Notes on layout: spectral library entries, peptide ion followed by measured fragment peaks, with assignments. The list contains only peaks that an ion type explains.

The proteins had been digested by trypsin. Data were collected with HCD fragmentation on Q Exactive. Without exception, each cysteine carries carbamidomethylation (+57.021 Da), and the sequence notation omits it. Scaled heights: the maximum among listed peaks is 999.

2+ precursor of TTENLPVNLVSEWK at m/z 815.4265
102.055(125) immonium E | 129.103(217) y1-H2O | 130.086(106) y1-NH3 | 147.113(266) y1 | 159.091(63) immonium W | 185.092(183) b2-H2O | 203.102(126) b2 | 311.171(57) internal PVN | 314.133(107) b3-H2O | 333.188(64) y2
446.188(229) b4 | 549.267(144) y4 | 559.268(176) b5 | 875.447(111) y7 | 965.507(199) b9-NH3 | 1071.585(999) y9 | 1279.647(59) b12-H2O
Confidence: almost certain, 99%

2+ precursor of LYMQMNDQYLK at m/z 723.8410
101.071(122) immonium Q | 104.053(236) immonium M | 129.103(107) y1-H2O | 130.087(90) y1-NH3 | 136.076(864) immonium Y | 147.113(211) y1 | 249.160(999) a2 | 260.107(236) internal MQ | 260.197(74) y2 | 277.155(666) b2
408.194(45) b3 | 423.171(46) internal YMQ | 423.263(94) y3 | 489.177(45) internal QMND | 511.243(75) y8-H2O²⁺ | 534.295(55) y4-NH3 | 551.322(70) y4 | 666.346(92) y5 | 780.393(240) y6 | 911.432(481) y7
1021.483(63) y8-H2O | 1022.464(254) y8-NH3 | 1039.487(292) y8 | 1170.531(551) y9 | 1333.582(65) y10
Confidence: almost certain, 99%

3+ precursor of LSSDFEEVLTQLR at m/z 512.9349
102.056(280) immonium E | 120.081(378) immonium F | 158.093(29) y1-NH3 | 173.128(145) a2 | 175.119(183) y1 | 183.113(35) b2-H2O | 187.144(32) internal LT-CO | 197.130(32) internal LT-H2O | 201.124(152) b2 | 215.139(73) internal LT
230.114(38) internal TQ | 241.082(34) internal EE-H2O | 249.124(56) internal FE-CO | 259.092(31) internal EE | 259.160(36) y4²⁺ | 272.088(32) internal SSD-H2O | 277.119(132) internal FE | 288.204(110) y2 | 290.097(79) internal SSD | 403.183(58) b4
406.160(91) internal FEE | 416.262(247) y3 | 437.167(67) internal SSDF | 517.311(999) y4 | 522.255(65) a5 | 550.251(74) b5 | 612.389(113) y5-H2O | 630.394(784) y5 | 679.294(59) b6 | 729.463(236) y6
790.326(65) b7-H2O | 808.341(124) b7 | 840.502(55) y7-H2O | 858.505(134) y7 | 969.535(34) y8-H2O
Confidence: almost certain, 99%